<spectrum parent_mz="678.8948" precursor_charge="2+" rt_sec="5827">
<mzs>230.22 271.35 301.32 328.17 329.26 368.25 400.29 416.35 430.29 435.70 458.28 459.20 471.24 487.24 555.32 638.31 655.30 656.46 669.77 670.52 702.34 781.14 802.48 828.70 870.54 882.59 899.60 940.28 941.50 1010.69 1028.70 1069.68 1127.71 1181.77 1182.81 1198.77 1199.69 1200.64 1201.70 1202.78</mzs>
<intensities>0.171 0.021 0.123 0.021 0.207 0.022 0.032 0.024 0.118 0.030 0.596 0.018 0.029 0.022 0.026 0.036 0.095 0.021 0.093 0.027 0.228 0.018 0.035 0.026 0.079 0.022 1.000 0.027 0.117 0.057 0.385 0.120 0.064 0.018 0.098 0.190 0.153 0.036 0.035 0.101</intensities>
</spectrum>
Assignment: [TMT6plex]-VEPFPAAQLR 99%
Precursor mass error: -1.0 ppm | Intensity explained: 78% | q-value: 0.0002 | Source protein: Pollen coat oleosin-glycine rich protein (PAPYR_2885, A0ABQ8USG3) | Taxon: Paratrimastix pyriformis | Measured neutral mass: 1355.775 Da | Order not fixed by the main ion series: P5-A6
Fragment ions: [(301.32, "a1"), (328.17, "y6++"), (329.26, "b1"), (416.35, "y3"), (430.29, "a2"), (458.28, "b2"), (459.20, "b2 M+1"), (487.24, "y4"), (555.32, "b3"), (638.31, "y6-NH3"), (655.30, "y6"), (656.46, "y6 M+1"), (669.77, "parent-H2O++"), (702.34, "b4"), (802.48, "y7"), (870.54, "b6"), (882.59, "y8-NH3"), (899.60, "y8"), (941.50, "b7"), (1010.69, "y9-H2O"), (1028.70, "y9"), (1069.68, "b8"), (1182.81, "b9")]

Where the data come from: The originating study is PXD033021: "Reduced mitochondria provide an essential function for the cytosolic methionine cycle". Sample source (organism): Paratrimastix pyriformis. Recorded for this sample: material: cells; tmt channels: differential centrifugation subcellular fractions (LOPIT). The digest was prepared with trypsin. For these measurements the instrument was Orbitrap Fusion and fragmentation was done by CID. The fragment scans are low resolution (about ±0.5 m/z).